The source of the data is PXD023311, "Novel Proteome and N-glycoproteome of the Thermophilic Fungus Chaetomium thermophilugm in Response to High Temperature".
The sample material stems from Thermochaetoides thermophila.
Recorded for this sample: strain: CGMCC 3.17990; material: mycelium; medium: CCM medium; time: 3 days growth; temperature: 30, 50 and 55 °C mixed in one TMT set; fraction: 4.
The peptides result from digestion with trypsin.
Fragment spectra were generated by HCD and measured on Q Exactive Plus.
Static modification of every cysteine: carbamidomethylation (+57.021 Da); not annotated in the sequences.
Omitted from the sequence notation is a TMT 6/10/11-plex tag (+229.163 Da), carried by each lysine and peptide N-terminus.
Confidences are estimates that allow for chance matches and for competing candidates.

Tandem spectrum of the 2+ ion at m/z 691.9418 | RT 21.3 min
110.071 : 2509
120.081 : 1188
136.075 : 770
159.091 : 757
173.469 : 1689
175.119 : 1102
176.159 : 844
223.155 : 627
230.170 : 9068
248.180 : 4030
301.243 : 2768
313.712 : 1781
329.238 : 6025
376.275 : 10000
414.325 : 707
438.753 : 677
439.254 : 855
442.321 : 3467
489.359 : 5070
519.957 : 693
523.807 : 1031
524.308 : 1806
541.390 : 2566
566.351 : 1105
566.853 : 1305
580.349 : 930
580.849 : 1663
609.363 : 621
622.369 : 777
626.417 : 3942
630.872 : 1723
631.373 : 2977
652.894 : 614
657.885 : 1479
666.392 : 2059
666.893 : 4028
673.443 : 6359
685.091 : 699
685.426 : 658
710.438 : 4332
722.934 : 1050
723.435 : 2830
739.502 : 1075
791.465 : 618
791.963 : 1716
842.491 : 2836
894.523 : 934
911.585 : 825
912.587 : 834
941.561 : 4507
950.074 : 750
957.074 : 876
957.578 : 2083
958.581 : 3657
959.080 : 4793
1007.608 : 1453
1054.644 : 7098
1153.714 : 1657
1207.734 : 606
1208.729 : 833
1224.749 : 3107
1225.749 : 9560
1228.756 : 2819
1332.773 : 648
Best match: VIDISHLK [highly likely, 95%]
Modified residues: only the fixed ones
Mass error: -0.6 ppm
Cleavages seen: 5 of 7
Protein: Uncharacterized protein (CTHT_0037280, G0S7X0)
Residues: 127-134
Species: Chaetomium thermophilum
Stretches of unproven order: D3-S5
Interpreted peaks:
y1: 376.275
y2: 489.359
y3: 626.417
y6: 941.561
y7: 1054.644
b1: 329.238
b2: 442.321
b6: 894.523
b7: 1007.608
a1: 301.243
a2: 414.325
imm. H: 110.071
tag ion: 230.170